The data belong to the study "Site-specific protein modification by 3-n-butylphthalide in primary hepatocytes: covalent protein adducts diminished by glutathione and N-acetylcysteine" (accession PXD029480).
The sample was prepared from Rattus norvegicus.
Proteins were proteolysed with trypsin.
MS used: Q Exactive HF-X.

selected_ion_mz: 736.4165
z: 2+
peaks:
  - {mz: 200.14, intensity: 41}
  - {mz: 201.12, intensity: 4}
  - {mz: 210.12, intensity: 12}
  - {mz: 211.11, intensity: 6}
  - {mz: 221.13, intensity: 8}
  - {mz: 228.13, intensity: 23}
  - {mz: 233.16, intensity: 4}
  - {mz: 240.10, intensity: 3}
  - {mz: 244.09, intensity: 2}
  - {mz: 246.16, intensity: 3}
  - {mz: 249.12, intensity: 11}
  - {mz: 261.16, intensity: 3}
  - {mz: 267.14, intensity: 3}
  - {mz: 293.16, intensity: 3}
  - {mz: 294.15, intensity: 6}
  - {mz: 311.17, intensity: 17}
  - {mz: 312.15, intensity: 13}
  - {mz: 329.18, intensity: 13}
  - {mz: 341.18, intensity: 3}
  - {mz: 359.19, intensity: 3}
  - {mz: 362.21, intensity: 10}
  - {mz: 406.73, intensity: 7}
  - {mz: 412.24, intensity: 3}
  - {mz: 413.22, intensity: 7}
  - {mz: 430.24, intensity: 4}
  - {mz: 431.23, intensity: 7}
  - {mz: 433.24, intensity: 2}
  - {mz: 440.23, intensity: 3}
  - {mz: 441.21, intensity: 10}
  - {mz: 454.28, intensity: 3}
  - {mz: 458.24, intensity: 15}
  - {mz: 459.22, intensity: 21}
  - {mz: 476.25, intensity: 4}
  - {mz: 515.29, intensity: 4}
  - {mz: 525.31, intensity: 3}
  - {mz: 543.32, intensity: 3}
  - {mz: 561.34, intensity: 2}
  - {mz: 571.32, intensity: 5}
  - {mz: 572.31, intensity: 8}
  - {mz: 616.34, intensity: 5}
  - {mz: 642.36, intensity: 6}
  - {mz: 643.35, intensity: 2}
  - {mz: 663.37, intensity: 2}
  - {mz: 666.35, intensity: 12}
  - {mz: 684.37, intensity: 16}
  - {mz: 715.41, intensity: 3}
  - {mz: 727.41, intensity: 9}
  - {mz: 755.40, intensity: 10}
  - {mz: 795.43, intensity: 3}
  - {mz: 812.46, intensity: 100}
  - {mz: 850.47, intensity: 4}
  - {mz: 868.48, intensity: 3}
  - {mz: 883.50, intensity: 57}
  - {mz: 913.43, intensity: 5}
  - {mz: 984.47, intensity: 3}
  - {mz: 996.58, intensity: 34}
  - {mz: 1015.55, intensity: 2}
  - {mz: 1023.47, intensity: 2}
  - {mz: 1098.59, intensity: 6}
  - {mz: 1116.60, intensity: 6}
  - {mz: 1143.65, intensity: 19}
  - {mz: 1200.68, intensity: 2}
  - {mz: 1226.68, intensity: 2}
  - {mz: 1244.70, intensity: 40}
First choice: QVTFLAPVTRPDK (confident)
Precursor mass error: -0.7 ppm | Intensity explained: 74% | Backbone bonds with an ion: 10 of 12 | Organism: Rattus norvegicus | Termini: one end was not made by the enzyme
Fragment annotation: a(2) (200.14); b(2)-H2O (210.12); b(2)-NH3 (211.11); b(2) (228.13); int. FL (261.16); b(3)-H2O (311.17); b(3)-NH3 (312.15); b(3) (329.18); y(3)-H2O (341.18); y(3) (359.19); y(7)^2+ (406.73); y(8)-H2O^2+ (433.24); b(4)-H2O (458.24); b(4)-NH3 (459.22); b(4) (476.25); y(4) (515.29); b(5)-H2O (571.32); b(5)-NH3 (572.31); y(5) (616.34); b(6)-H2O (642.36); b(6)-NH3 (643.35); b(12)^2+ (663.37); y(6) (715.41); precursor-H2O^2+ (727.41); y(7)-NH3 (795.43); y(7) (812.46); y(8) (883.50); y(9) (996.58); y(10) (1143.65); y(11)-H2O (1226.68); y(11) (1244.70)